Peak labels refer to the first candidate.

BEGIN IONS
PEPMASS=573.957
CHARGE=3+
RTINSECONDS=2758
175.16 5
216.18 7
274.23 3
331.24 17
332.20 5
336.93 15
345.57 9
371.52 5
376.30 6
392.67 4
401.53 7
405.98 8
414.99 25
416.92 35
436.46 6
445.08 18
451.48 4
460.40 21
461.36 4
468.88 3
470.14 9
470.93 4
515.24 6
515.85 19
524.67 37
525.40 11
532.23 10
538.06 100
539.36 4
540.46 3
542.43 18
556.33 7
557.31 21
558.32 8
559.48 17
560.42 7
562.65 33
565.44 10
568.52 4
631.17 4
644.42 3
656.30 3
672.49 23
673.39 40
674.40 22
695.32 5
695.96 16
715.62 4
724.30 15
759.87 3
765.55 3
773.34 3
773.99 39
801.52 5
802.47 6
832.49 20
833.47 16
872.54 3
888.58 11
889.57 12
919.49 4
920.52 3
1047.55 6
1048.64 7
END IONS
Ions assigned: 175.16 is y1+ | 274.23 is y2+ | 331.24 is y3+ | 673.39 is y6+ | 801.52 is y7+ | 401.53 is y7++ | 888.58 is y8+ | 445.08 is y8++ | 1048.64 is y9+ | 559.48 is b3+ | 672.49 is b4+ | 832.49 is b5+ | 416.92 is b5++ | 919.49 is b6+ | 1047.55 is b7+ | 724.30 is b11++ | 556.33 is y5-H2O+ | 557.31 is y5-NH3+ | 460.40 is y4+ or b6++ | 524.67 is b7++ or y9++ | 558.32 is y5-NH3+ M+1 | 560.42 is b3+ M+1 | 674.40 is y6+ M+1
Candidate sequences: {"(+229.16)-AEELC(+57.02)SQVNEGVR": "99%"}
Modified residues: a TMT 6/10/11-plex tag on the N-terminus and carbamidomethylation on C5
Formula: C67[13C]4H119N20[15N]O26S
Calculated monoisotopic mass: 1718.8460 Da
Bond coverage: 8 of 12
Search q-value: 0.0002
Precursor neutral mass: 1718.849 Da

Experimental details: The sample under study is from Homo sapiens. Recorded for this sample: run type: fraction series; strain: Jurkat; material: cells; health: T-cell acute lymphoblastic leukemia cell line; time: 4 hours; tmt channels: vehicle (DMSO) x3, ALV1 1 µM, ALV2 1 µM; fraction: 18. Digestion enzyme: trypsin. Precursors were fragmented using CID; instrument: Orbitrap Fusion Lumos. MS2 resolution: low (0.5 m/z tolerance).